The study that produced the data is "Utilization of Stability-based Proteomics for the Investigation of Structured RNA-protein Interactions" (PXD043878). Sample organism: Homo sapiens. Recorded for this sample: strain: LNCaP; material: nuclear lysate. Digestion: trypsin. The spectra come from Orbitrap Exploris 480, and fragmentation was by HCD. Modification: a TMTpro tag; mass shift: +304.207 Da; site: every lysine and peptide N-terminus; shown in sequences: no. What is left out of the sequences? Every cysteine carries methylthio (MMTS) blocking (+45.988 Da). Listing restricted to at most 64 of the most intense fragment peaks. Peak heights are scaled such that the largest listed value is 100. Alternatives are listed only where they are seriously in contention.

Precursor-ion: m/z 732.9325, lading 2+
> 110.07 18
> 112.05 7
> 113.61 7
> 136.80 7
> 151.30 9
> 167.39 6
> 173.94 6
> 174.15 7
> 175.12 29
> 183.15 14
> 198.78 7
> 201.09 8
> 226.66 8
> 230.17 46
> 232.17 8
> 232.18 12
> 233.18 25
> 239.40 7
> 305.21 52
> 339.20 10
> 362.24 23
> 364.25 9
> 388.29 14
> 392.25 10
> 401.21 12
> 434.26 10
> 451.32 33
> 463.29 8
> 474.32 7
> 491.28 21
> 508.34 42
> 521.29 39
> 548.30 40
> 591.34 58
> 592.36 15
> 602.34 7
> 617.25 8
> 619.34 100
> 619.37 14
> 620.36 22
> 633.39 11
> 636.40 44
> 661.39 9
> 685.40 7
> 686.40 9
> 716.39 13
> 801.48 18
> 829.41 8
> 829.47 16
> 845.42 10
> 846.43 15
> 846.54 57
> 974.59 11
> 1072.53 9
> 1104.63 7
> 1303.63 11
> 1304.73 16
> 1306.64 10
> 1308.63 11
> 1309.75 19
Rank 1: GEGAPIQGK (almost certain)
Modifications: only the fixed ones
Formula: C52[13C]14H111N13[15N]4O19
Calculated monoisotopic mass: 1463.8593 Da
Precursor mass error: -6.1 ppm
Bond coverage: 8 of 8
Precursor neutral mass: 1463.850 Da
Peaks accounted for:
> 110.07 18 unknown
> 112.05 7 unknown
> 113.61 7 unknown
> 136.80 7 unknown
> 151.30 9 unknown
> 167.39 6 unknown
> 173.94 6 unknown
> 174.15 7 unknown
> 175.12 29 unknown
> 183.15 14 unknown
> 198.78 7 unknown
> 201.09 8 unknown
> 226.66 8 unknown
> 230.17 46 unknown
> 232.17 8 unknown
> 232.18 12 unknown
> 233.18 25 unknown
> 239.40 7 unknown
> 305.21 52 tag ion
> 339.20 10 PIQ internal
> 362.24 23 b1
> 364.25 9 unknown
> 388.29 14 unknown
> 392.25 10 unknown
> 401.21 12 unknown
> 434.26 10 unknown
> 451.32 33 y1
> 463.29 8 a2
> 474.32 7 unknown
> 491.28 21 b2
> 508.34 42 y2
> 521.29 39 unknown
> 548.30 40 b3
> 591.34 58 a4
> 592.36 15 unknown
> 602.34 7 unknown
> 617.25 8 unknown
> 619.34 100 b4
> 619.37 14 y3-NH3
> 620.36 22 unknown
> 633.39 11 unknown
> 636.40 44 y3
> 661.39 9 unknown
> 685.40 7 unknown
> 686.40 9 unknown
> 716.39 13 b5
> 801.48 18 a6
> 829.41 8 unknown
> 829.47 16 b6
> 845.42 10 unknown
> 846.43 15 unknown
> 846.54 57 y5
> 974.59 11 y7
> 1072.53 9 unknown
> 1104.63 7 unknown
> 1303.63 11 unknown
> 1304.73 16 unknown
> 1306.64 10 unknown
> 1308.63 11 unknown
> 1309.75 19 unknown